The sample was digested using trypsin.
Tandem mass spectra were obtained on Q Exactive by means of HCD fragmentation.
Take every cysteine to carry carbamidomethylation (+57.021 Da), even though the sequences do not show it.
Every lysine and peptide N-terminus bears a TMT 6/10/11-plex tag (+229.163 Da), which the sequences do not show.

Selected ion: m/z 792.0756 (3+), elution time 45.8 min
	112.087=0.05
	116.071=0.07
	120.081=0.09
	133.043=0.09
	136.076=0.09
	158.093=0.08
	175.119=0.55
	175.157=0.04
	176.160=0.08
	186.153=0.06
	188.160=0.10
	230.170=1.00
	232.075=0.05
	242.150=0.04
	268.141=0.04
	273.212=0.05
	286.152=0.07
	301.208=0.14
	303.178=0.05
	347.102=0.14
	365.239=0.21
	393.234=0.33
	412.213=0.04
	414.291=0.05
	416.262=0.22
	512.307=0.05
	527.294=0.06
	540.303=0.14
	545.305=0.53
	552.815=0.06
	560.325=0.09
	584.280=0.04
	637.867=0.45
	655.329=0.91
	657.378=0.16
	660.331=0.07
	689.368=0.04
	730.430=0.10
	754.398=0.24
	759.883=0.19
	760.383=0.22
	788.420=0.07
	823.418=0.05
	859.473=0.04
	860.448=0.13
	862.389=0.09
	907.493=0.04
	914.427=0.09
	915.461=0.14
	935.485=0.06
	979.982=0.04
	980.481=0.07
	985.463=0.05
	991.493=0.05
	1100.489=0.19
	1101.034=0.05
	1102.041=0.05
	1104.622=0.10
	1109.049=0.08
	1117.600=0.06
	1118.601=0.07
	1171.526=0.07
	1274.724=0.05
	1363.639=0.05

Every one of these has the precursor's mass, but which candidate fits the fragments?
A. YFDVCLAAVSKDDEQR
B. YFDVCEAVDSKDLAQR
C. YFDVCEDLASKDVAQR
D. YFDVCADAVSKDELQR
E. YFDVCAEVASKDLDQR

D = YFDVCADAVSKDELQR. Matched b and y fragment ions: 9 for A, 9 for B, 9 for C, 21 for D and 10 for E.

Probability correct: 99%
Interpreted peaks: y1+ = 175.119, y2+ = 303.178, y3+ = 416.262, y4+ = 545.305, y5+ = 660.331, y7+ = 1104.622, y7++ = 552.815, y9+ = 1274.724, y9++ = 637.867, y13++ = 860.448, y15++ = 991.493, b1+ = 393.234, b2+ = 540.303, b3+ = 655.329, b4+ = 754.398, b5+ = 914.427, b6+ = 985.463, b7+ = 1100.489, b8+ = 1171.526, b12++ = 915.461, b13++ = 979.982, y1-NH3+ = 158.093, y2-NH3+ = 286.152, y4-H2O+ = 527.294, a1+ = 365.239, a2+ = 512.307, CA internal = 232.075, LQ internal = 242.150, CAD internal = 347.102, SKD internal = 560.325, SKDE internal = 689.368, R-NH3 immonium = 112.087, F immonium = 120.081, C(cam) immonium = 133.043, Y immonium = 136.076, intact tag = 230.170, b13++ isotope = 980.481